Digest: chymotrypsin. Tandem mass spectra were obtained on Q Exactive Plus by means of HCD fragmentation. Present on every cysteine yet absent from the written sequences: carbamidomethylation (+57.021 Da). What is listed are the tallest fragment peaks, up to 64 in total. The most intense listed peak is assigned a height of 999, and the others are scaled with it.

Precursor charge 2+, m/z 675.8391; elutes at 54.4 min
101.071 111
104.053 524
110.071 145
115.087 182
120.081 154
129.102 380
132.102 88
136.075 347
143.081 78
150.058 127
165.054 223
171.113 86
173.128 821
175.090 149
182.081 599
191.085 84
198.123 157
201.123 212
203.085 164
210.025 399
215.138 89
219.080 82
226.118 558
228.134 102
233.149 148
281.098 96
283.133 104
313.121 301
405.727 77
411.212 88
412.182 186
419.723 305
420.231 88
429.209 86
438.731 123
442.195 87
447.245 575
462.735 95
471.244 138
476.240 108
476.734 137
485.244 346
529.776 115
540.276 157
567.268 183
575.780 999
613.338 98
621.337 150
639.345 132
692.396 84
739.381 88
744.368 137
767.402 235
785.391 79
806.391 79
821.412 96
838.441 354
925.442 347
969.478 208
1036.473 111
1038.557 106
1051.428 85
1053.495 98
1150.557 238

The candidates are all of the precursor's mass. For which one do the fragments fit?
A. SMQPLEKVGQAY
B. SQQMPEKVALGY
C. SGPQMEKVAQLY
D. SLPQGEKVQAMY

D fits best. Matched b and y ions: 2 for A, 1 for B, 2 for C and 10 for D.

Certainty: 0.99
Assigned peaks: 182.081 is y1; 313.121 is y2; 739.381 is y6; 925.442 is y8; 1053.495 is y9; 1150.557 is y10; 575.780 is y10++; 201.123 is b2; 420.231 is b8++; 1038.557 is b10; 1036.473 is y9-NH3; 567.268 is y10-NH3++; 173.128 is a2; 412.182 is int(PQGE); 540.276 is int(PQGEK); 639.345 is int(PQGEKV); 101.071 is imm Q; 104.053 is imm M; 136.075 is imm Y